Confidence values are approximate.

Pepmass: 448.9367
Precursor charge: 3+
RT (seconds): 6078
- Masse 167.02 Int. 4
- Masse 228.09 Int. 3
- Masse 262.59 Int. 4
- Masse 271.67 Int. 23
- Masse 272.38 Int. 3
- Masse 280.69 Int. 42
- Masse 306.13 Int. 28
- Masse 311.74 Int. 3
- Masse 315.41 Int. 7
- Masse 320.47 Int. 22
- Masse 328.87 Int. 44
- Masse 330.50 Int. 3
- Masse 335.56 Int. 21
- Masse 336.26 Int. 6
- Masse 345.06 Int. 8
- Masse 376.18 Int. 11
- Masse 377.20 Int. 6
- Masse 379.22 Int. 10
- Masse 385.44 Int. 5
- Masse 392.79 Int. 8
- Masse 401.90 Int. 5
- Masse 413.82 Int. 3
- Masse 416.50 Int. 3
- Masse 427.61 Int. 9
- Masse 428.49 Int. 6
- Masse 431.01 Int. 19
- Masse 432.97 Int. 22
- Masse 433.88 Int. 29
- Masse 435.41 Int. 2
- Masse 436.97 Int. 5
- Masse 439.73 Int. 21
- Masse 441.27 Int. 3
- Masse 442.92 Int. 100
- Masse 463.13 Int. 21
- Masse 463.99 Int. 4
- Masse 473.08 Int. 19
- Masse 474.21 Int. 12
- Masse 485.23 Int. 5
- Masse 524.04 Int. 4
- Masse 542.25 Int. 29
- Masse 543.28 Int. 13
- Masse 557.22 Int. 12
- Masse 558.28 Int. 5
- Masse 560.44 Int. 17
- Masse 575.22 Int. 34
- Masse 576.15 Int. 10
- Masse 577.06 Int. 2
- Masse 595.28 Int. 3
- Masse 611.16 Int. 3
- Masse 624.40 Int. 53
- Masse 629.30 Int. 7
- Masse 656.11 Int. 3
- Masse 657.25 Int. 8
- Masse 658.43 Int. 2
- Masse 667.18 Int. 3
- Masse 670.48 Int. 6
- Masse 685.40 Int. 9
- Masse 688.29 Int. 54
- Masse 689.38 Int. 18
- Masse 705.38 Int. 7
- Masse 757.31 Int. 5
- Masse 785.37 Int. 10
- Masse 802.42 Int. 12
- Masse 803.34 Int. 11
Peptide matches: {"(+229.16)-DQAIQSPK(+229.16)": 0.40}
Fragment assignments: 280.69 [y3 2+], 328.87 [b4 2+], 345.06 [b1], 376.18 [y1], 427.61 [b6-H2O 2+ or y6-H2O 2+], 442.92 [precursor-H2O 3+], 473.08 [b2 or y2], 485.23 [b7 2+], 542.25 [y3-H2O], 543.28 [y3-H2O iso1], 560.44 [y3], 657.25 [b4], 658.43 [b4 iso1], 688.29 [y4], 689.38 [y4 iso1], 785.37 [b5]

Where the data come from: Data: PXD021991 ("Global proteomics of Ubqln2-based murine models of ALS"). Species in the dataset: Homo sapiens and Mus musculus. Sample details: material: hippocampus; tmt channels: Ubqln2 knockout and wild type littermates mixed; method: TMT10-plex SPS-MS3, Orbitrap Fusion; fraction: 8. Cleaved with trypsin. MS2 fragmentation method: CID. Expect fragment mass errors of up to 0.5 m/z.